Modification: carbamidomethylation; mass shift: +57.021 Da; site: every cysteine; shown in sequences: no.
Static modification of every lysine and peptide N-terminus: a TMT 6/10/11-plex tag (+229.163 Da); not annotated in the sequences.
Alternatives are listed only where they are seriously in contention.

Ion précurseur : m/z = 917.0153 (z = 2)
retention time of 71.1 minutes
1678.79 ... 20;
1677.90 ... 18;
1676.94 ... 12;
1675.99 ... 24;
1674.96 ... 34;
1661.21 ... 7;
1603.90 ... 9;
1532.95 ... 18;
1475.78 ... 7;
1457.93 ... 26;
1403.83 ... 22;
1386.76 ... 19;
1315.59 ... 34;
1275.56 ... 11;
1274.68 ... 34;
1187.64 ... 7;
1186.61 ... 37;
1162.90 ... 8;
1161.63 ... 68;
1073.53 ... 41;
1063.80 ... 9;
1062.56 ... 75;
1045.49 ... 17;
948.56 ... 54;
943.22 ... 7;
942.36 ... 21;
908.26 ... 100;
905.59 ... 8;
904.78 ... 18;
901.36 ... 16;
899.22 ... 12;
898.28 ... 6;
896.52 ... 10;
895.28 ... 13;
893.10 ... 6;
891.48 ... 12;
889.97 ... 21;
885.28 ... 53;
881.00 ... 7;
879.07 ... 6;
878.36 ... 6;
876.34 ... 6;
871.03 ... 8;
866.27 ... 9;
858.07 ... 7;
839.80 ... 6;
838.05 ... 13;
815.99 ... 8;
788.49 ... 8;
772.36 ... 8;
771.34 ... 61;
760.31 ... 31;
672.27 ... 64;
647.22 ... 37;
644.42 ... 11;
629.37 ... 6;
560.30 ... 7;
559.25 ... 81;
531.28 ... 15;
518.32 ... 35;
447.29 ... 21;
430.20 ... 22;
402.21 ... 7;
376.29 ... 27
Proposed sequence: AEEIVNGMIEAAK
Match confidence: 99%
Alternative assignments: n/a
Formula: C74[13C]8H139N17[15N]2O25S | Explained intensity: 76% | Cleavages seen: 12 of 12 | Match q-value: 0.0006 | Taxon: Mus musculus | Observed mass: 1832.016 Da | Residues the ladder does not order: none
Peaks accounted for: 376.29 y1; 402.21 a2; 430.20 b2; 447.29 y2; 518.32 y3; 531.28 a3; 559.25 b3; 560.30 b3+i; 629.37 y4-H2O; 644.42 a4; 647.22 y4; 672.27 b4; 760.31 y5; 771.34 b5; 772.36 b5+i; 885.28 b6; 891.48 y6; 908.26 precursor-H2O^2; 942.36 b7; 943.22 b7+i; 948.56 y7; 1045.49 y8-NH3 or a8; 1062.56 y8; 1073.53 b8; 1161.63 y9; 1186.61 b9; 1187.64 b9+i; 1274.68 y10; 1275.56 y10+i; 1315.59 b10; 1386.76 b11; 1403.83 y11; 1457.93 b12; 1532.95 y12

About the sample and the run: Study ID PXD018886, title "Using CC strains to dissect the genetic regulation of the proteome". The material is from Mus musculus. Sample conditions: material: liver; strain: Collaborative Cross inbred strains (mixed); mixed: 10 Collaborative Cross mice of both sexes plus pooled reference channel. The proteins were cleaved with trypsin. Spectra from Orbitrap Fusion Lumos, fragmentation method CID. Expect fragment mass errors of up to 0.5 m/z.